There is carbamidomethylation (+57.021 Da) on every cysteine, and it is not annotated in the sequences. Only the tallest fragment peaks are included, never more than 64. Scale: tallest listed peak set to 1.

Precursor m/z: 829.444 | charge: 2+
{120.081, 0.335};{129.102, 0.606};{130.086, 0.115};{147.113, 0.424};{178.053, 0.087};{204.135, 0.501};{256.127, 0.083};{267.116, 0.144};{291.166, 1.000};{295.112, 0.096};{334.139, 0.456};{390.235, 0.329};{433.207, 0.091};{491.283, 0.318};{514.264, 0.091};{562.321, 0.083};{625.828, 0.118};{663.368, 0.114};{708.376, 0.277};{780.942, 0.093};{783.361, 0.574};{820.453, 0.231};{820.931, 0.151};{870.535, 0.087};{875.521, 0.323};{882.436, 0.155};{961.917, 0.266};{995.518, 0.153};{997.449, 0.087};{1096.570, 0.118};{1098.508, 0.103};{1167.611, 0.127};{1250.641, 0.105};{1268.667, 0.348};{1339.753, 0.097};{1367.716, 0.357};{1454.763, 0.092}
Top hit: LQ[+0.9840]DRGPDVLTATVSGK
Match probability: 98%
Alternative assignments: n/a
Modified residues: deamidation on Q2; Calculated monoisotopic mass: 1656.8683 Da; Intensity explained: 75%; Protein match: Inter-alpha-trypsin inhibitor heavy chain H4 (ITIH4, Q14624); Species: Homo sapiens; Precursor neutral mass: 1656.873 Da
Peaks accounted for: y1-18 129.102; y1-17 130.086; y1 147.113; y2 204.135; y3 291.166; y4 390.235; b8-17^2+ 433.207; y5 491.283; b4 514.264; y6 562.321; b12-18^2+ 625.828; y7 663.368; y14^2+ 708.376; b7 783.361; p-17^2+ 820.931; y9 875.521; b8 882.436; b9 995.518; b10 1096.570; b11 1167.611; b12-18 1250.641; b12 1268.667; b13 1367.716; b14 1454.763

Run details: The biological material was derived from Homo sapiens. Sample conditions: material: depleted plasma; time: baseline; treatment: none (pre-treatment); clinical group: axial spondyloarthritis, non-responder. Digestion: trypsin. The peptides were measured on Q Exactive HF.